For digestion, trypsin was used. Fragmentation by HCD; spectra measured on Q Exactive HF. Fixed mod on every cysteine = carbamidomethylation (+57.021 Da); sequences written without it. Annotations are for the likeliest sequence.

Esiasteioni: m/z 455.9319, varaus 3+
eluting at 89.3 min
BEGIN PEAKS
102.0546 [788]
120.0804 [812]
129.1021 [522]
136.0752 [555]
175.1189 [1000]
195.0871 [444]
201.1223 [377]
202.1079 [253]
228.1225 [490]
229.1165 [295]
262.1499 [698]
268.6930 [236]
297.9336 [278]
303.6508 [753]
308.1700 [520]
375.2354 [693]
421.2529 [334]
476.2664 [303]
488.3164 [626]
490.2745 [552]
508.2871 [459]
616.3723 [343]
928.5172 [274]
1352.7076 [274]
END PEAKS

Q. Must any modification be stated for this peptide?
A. None.

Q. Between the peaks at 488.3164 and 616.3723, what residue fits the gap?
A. gap=128.0559; residue=glutamine (Q); residue mass=128.0586

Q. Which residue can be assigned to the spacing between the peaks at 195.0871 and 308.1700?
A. The gap is 113.0829, which matches leucine or isoleucine (L/I), residue mass 113.0841.

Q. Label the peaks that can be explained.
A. {"102.0546": "immonium E", "175.1189": "y1", "195.0871": "b2", "201.1223": "internal LS", "262.1499": "y2", "308.1700": "b3", "375.2354": "y3", "421.2529": "b4", "488.3164": "y4", "490.2745": "b5-H2O", "508.2871": "b5", "616.3723": "y5", "928.5172": "y8-NH3"}

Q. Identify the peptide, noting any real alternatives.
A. {"HGILSIEQLISR": "99%"}

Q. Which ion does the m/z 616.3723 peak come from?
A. m/z 616.3723 is assigned as y5, that is, the last 5 residues (QLISR), charge 1+.

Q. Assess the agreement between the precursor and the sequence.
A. Expected m/z 455.9331; deviation -2.7 ppm.